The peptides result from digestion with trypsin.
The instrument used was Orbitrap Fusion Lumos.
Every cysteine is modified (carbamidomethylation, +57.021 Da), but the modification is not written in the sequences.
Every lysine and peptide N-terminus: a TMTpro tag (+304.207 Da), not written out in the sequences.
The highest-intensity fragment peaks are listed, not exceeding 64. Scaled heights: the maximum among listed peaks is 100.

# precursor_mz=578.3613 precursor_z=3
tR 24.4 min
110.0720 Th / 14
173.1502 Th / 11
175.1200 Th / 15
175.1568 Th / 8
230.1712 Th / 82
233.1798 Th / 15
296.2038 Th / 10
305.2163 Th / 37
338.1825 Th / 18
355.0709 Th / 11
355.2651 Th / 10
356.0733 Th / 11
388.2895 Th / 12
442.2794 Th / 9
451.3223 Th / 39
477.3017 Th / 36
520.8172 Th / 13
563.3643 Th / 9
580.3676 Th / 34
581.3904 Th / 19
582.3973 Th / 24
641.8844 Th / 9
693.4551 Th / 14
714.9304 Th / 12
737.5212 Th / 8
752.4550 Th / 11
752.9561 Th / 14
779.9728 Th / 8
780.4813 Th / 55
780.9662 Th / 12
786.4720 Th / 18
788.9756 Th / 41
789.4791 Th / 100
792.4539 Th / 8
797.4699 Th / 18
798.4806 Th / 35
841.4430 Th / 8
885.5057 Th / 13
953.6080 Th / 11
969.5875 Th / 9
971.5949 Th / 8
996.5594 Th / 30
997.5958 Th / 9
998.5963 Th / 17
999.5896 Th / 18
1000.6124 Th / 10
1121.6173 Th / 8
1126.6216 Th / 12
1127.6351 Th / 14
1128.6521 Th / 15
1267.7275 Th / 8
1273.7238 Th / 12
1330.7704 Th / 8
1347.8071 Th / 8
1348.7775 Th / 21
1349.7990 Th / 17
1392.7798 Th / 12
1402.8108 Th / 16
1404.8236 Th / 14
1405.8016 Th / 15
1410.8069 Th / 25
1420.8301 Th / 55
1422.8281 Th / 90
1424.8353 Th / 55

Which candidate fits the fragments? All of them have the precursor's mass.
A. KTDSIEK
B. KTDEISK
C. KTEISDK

Answer: A
Series b and y, matched ions: 10 for A, 7 for B and 4 for C.

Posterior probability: 0.99
Matched peaks: 780.4813 (y4) | 451.3223 (y1) | 305.2163 (tag ion) | 477.3017 (b3²⁺) | 580.3676 (y2) | 996.5594 (y6) | 693.4551 (y3) | 520.8172 (b4²⁺) | 953.6080 (b3) | 641.8844 (b6²⁺) | 737.5212 (b1)